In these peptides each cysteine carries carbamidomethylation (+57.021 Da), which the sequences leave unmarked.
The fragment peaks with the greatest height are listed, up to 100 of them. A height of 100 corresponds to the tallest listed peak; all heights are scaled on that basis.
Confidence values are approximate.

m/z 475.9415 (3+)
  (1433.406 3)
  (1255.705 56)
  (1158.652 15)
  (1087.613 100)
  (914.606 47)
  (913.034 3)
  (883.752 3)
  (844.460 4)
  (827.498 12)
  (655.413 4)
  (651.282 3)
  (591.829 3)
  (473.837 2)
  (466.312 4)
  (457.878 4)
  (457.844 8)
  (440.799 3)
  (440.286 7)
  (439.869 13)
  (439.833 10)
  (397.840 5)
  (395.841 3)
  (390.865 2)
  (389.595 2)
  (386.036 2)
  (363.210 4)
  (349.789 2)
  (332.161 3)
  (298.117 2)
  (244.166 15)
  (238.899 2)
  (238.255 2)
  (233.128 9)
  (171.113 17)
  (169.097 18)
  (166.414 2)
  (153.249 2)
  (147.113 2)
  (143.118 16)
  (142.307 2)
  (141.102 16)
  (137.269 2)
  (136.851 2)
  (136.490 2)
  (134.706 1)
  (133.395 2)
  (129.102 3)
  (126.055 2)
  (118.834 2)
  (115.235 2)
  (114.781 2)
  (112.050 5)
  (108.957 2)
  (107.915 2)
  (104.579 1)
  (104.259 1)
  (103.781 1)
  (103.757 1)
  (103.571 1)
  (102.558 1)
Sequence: VAPAPYATSKPVPK [99%]
Modifications: none; Molecular formula: C67H108N16O18; Theoretical neutral mass: 1424.8028 Da; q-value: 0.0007; Protein match: 60S ribosomal protein L7a (A0A913YCB9); Location: 35-48; Measured neutral mass: 1424.803 Da
Peaks accounted for: y10 = 1087.613, y12 = 1255.705, internal-AP = 169.097, b2 = 171.113, internal-AP-CO = 141.102, a2 = 143.118, y2 = 244.166, y11 = 1158.652, y8 = 827.498, y4 = 440.286, y6 = 655.413, y1-H2O = 129.102, internal-APY = 332.161, b12++ = 591.829, y1 = 147.113

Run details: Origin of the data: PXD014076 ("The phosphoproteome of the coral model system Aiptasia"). Sample from Exaiptasia diaphana. Recorded for this sample: material: whole anemones; extract: TiO2 phosphopeptide enrichment after high pH fractionation. The protease used was trypsin. Peaks come from MaxQuant's processed lists, in which most multiply charged fragments are given as 1+.